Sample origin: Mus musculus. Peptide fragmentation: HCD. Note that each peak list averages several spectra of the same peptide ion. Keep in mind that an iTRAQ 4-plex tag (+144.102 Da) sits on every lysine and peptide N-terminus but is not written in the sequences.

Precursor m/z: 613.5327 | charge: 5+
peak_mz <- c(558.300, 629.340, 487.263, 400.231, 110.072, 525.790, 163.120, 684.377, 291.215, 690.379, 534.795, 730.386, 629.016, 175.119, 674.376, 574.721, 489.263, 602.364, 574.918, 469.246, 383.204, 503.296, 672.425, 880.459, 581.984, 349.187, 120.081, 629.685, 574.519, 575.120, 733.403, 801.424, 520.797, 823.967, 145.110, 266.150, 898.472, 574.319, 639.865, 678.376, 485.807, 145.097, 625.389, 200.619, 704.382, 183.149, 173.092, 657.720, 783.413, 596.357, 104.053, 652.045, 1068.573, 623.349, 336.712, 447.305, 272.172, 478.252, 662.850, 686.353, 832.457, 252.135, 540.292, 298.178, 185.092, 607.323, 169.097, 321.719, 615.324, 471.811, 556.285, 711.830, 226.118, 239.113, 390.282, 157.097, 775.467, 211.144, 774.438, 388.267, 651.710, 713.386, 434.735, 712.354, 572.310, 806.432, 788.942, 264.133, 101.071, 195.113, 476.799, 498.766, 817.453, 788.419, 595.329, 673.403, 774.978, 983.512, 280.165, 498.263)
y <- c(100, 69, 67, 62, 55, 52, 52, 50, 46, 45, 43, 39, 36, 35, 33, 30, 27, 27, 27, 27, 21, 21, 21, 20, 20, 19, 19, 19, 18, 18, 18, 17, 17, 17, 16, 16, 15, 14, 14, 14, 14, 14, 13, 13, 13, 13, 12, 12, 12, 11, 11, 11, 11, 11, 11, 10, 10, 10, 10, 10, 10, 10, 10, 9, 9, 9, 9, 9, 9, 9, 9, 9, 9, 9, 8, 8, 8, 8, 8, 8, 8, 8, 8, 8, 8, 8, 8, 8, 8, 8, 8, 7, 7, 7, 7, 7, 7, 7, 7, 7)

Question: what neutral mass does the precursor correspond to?
3062.627 Da, calculated as (m/z − 1.00728) × 5.

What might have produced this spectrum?
- RKS[+79.9663]AGSIPLSPLAHTPSPPATAASPQR	95%
- RKSAGS[+79.9663]IPLSPLAHTPSPPATAASPQR	5%

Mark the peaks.
mz,ion
101.071,imm(Q)
110.072,imm(H)
145.097,internal AT-CO
145.110,tag ion
157.097,internal SP-CO
169.097,internal PA
173.092,internal AT
175.119,y1
183.149,internal IP-CO
185.092,internal SP
195.113,internal PP
200.619,y3++
211.144,internal IP
226.118,internal PQ
239.113,internal HT
266.150,internal PPA
280.165,internal SIP-H2O
298.178,internal SIP
321.719,b3-H3PO4++
383.204,y3-NH3
400.231,y3
434.735,b5++
469.246,y4-H2O
478.252,b6++
485.807,b7-H3PO4++
487.263,y4
489.263,y10-H2O++
498.263,y10++
498.766,y10++ isotope
525.790,b7-H2O++
534.795,b7++
540.292,y5-H2O
558.300,y5
574.319,b8-H2O++
595.329,b14+++
629.016,b15+++
629.340,y6
639.865,b9++
674.376,b10-H2O++
690.379,b17+++
730.386,y7
774.978,b13-H3PO4++
775.467,b13-H3PO4++ isotope
783.413,y8-H2O
801.424,y8
823.967,b13++
880.459,y9-H2O
898.472,y9
1068.573,b7

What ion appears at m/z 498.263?
The peak at m/z 498.263 is the ion y10++, which here means the last 10 residues (PPATAASPQR), charge 2+.

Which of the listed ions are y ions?
y1, y3, y4, y5, y6, y7, y8, y9 and y10.